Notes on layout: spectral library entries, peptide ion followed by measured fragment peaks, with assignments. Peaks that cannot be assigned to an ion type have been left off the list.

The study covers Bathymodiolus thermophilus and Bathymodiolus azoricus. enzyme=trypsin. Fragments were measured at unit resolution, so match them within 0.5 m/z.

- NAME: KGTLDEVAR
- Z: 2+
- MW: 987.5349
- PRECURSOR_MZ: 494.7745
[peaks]
	(175.20,11) y1
	(345.37,3) y3
	(474.33,21) y4
	(486.04,100) p-H2O++
	(498.30,4) b5-NH3
	(515.26,11) b5
	(589.33,11) y5
	(644.36,6) b6
	(702.30,9) y6
	(803.53,10) y7
	(842.50,3) y8-H2O
	(860.59,24) y8
	(861.48,13) y8 isotope
END
Confidence: firm